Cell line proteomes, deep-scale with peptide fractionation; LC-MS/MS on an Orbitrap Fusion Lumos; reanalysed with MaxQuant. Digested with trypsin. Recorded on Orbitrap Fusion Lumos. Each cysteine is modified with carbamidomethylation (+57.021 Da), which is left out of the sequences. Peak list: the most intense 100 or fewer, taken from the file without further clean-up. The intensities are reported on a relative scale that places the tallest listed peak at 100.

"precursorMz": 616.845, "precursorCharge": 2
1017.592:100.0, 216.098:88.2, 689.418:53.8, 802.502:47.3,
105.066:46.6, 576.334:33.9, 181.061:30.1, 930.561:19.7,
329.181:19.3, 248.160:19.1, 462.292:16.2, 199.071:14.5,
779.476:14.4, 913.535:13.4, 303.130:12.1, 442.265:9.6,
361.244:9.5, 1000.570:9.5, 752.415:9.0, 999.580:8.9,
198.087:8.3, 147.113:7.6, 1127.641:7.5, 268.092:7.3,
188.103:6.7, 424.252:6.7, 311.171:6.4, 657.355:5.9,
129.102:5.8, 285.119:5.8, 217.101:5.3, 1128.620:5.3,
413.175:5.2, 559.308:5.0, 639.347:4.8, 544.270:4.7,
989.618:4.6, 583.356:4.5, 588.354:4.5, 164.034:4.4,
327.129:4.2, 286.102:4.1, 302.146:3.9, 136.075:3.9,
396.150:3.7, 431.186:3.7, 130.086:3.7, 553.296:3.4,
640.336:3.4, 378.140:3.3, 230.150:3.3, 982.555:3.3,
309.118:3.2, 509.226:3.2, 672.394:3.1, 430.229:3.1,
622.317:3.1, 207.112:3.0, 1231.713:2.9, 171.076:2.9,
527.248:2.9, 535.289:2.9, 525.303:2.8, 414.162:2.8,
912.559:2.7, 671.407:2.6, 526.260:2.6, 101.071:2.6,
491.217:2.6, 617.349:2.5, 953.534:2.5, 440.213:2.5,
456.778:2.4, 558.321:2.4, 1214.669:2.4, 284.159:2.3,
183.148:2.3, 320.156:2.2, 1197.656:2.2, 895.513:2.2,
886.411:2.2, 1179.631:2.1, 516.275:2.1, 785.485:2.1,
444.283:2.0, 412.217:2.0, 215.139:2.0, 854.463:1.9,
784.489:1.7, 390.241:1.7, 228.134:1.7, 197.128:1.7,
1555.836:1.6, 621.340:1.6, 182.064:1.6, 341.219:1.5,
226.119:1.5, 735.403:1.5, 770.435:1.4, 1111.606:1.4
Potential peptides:
1. SQSQLLNTLTK (confident)
Mods: none; Cleavages seen: 9 of 10; Measured neutral mass: 1231.675 Da
Fragment matches: 101.07: imm. Q | 129.10: y1-H2O | 130.09: y1-NH3 | 147.11: y1 | 188.10: a2 | 197.13: internal TL-H2O | 198.09: b2-H2O | 199.07: b2-NH3 | 215.14: internal TL | 216.10: b2 | 217.10: b2 iso1 | 228.13: internal LN | 230.15: y2-H2O | 248.16: y2 | 285.12: b3-H2O | 286.10: b3-NH3 | 303.13: b3 | 311.17: internal SQL-H2O | 329.18: internal SQL | 341.22: internal LLN | 361.24: y3 | 413.18: b4-H2O | 414.16: b4-NH3 | 430.23: internal NTLT | 431.19: b4 | 442.27: internal SQLL | 444.28: y4-H2O | 456.78: y8-H2O 2+ | 462.29: y4 | 516.28: a5 | 526.26: b5-H2O | 527.25: b5-NH3 | 544.27: b5 | 558.32: y5-H2O | 559.31: y5-NH3 | 576.33: y5 | 639.35: b6-H2O | 657.36: b6 | 671.41: y6-H2O | 672.39: y6-NH3 | 689.42: y6 | 784.49: y7-H2O | 802.50: y7 | 912.56: y8-H2O | 913.54: y8-NH3 | 930.56: y8 | 999.58: y9-H2O | 1000.57: y9-NH3 | 1017.59: y9 | 1127.64: y10-H2O | 1128.62: y10-NH3